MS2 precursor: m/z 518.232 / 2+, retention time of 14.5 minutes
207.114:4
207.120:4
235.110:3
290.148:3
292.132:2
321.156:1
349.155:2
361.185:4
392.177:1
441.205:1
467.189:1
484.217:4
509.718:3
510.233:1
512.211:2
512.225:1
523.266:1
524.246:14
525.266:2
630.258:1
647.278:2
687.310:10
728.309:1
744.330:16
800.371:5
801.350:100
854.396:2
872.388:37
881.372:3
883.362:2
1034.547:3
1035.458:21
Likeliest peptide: YAGPHSQ(+0.98)M(+15.99)K
How sure: likely
Peak annotations:
207.114:4 "a2"
207.120:4 "?"
235.110:3 "b2"
290.148:3 "?"
292.132:2 "b3"
321.156:1 "?"
349.155:2 "?"
361.185:4 "?"
392.177:1 "y7-18^2"
441.205:1 "?"
467.189:1 "?"
484.217:4 "?"
509.718:3 "parent-17^2"
510.233:1 "?"
512.211:2 "?"
512.225:1 "?"
523.266:1 "?"
524.246:14 "?"
525.266:2 "?"
630.258:1 "y5-17"
647.278:2 "y5"
687.310:10 "?"
728.309:1 "?"
744.330:16 "y6"
800.371:5 "?"
801.350:100 "y7"
854.396:2 "?"
872.388:37 "y8"
881.372:3 "?"
883.362:2 "?"
1034.547:3 "?"
1035.458:21 "?"

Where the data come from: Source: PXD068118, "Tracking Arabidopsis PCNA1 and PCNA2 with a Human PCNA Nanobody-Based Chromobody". organism=Arabidopsis thaliana. The sample: material: flower buds; genotype: pPCNA1-PCNA1-TagRFP expressing; treatment: pull-down with RFP-Trap; extract: formaldehyde cross-linked RFP-Trap immunoprecipitate. Protein cleavage by trypsin. What were the spectra measured on? timsTOF Pro 2.